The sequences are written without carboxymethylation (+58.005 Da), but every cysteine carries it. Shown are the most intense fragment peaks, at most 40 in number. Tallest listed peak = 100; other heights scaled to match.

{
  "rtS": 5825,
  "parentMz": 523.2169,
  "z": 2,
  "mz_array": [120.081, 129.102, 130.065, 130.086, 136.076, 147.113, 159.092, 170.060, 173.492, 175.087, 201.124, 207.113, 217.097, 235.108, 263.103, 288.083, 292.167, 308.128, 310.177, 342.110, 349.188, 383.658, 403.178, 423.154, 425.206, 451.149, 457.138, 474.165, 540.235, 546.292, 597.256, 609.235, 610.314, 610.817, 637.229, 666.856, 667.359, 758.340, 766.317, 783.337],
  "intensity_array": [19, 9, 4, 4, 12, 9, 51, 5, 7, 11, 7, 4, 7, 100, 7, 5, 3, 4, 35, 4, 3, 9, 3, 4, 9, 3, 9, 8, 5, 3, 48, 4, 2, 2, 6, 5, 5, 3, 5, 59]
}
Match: DFWGDDYK 0.99
Chemical formula: C49H60N10O16
Calculated monoisotopic mass: 1044.4189 Da
Error: +0.4 ppm
Explained intensity: 80%
From protein: Cell growth-regulating nucleolar protein (LYAR, Q9NX58)
Position in protein: 39-46
Protein's organism: Homo sapiens
Observed mass: 1044.419 Da
Order not fixed by the main ion series: D1-F2
Identified fragments: 120.081 (imm(F)), 129.102 (y1-18), 130.086 (y1-17), 136.076 (imm(Y)), 147.113 (y1), 159.092 (imm(W)), 235.108 (a2), 263.103 (b2), 288.083 (internal-GDD), 292.167 (y2-18), 310.177 (y2), 383.658 (y6-17^2+), 425.206 (y3), 451.149 (internal-GDDY), 474.165 (internal-WGDD), 540.235 (y4), 597.256 (y5), 766.317 (y6-17), 783.337 (y6)

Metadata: The origin of the sample is Homo sapiens. The enzyme used for digestion was trypsin. The mass spectrometer used for acquisition was Orbitrap Fusion.